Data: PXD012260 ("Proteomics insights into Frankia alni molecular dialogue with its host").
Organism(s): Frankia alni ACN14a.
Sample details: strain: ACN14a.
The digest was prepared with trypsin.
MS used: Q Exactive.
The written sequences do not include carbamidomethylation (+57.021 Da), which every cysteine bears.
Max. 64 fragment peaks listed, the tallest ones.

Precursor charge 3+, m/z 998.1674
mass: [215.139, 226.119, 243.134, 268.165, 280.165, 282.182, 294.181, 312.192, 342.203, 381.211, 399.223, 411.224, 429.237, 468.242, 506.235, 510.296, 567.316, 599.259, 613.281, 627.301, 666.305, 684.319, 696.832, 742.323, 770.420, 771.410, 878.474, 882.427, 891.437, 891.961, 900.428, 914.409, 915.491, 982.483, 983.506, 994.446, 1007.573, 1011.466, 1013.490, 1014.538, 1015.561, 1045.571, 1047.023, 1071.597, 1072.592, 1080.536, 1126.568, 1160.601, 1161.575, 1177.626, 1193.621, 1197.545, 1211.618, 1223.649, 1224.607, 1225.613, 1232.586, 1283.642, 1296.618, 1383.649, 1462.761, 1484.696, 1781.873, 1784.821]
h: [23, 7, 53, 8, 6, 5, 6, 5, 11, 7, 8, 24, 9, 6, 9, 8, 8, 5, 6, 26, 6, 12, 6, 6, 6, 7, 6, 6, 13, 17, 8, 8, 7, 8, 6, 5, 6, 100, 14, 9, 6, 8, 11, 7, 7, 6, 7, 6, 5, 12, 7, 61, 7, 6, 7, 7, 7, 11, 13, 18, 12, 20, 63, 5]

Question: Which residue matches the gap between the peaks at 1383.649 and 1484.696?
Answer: The spacing of 101.047 matches threonine (T), whose residue mass is 101.048.

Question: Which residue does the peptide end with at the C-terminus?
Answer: That is arginine (R).

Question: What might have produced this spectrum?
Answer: LEVSVADADPTLPSLTSVWPTADWHER (90%)

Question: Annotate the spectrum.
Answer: 627.301: y4 | 742.323: y5 +D | 914.409: y7 +TA | 1011.466: y8 +P | 506.235: y8++ | 1197.545: y9 +W | 1296.618: y10 +V | 1383.649: y11 +S | 1484.696: y12 +T | 1781.873: y15 +PSL | 891.437: y15++ | 1047.023: y18++ +PTL | 243.134: b2 +LE | 342.203: b3 +V | 429.237: b4 +S | 900.428: b9 | 1211.618: b12 +PTL | 994.446: y8-NH3 | 411.224: b4-H2O | 510.296: b5-H2O | 882.427: b9-H2O | 1080.536: b11-H2O | 1193.621: b12-H2O | 215.139: a2 | 294.181: internal PTL-H2O | 312.192: internal PTL | 399.223: internal TLPS

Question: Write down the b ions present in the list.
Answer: b2, b3, b4, b9 and b12.

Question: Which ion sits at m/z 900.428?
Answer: m/z 900.428 is assigned as b9, that is, the first 9 residues (LEVSVADAD), charge 1+.